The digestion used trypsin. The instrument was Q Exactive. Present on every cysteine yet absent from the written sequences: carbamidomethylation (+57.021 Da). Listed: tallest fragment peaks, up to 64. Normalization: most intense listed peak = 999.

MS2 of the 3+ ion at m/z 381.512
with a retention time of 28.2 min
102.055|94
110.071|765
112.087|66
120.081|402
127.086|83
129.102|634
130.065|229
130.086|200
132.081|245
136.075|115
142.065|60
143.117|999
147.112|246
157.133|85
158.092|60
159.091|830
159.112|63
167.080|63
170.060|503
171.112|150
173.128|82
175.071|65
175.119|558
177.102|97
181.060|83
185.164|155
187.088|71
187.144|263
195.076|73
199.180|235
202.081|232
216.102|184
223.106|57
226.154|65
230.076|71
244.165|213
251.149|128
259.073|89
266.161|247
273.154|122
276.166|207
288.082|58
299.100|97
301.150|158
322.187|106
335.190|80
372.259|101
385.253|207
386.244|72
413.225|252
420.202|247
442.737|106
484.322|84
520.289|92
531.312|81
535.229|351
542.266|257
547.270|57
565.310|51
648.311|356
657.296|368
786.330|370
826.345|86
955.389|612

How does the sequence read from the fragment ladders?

Neutral mass 1141.514 Da (precursor m/z 381.512, 3+).

Starting from water plus a proton (19.018), the y series reads from the C-terminus:
y1 175.119: +156.101 = R
y2 276.166: +101.047 = T
y3 413.225: +137.059 = H
y4 542.266: +129.041 = E
y5 657.296: +115.030 = D
y6 786.330: +129.034 = E
From the last y ion up to MH+: 356.19 = a gap, left open

From these steps alone: [356.19 Da]EDEHTR.

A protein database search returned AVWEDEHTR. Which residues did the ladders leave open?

AVW accounts for the 356.19 gap (calc. 356.185).
Its calculated mass is 1141.515 Da, and the precursor gives 1141.514.

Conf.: 99%
Peak assignments:
  102.06 Imm-E
  110.07 Imm-H
  112.09 Imm-R-NH3
  143.12 a(2)
  158.09 y(1)-NH3
  159.09 Imm-W
  171.11 b(2)
  175.12 y(1)
  276.17 y(2)
  413.23 y(3)
  542.27 y(4)
  657.30 y(5)
  786.33 y(6)
  955.39 y(7)-NH3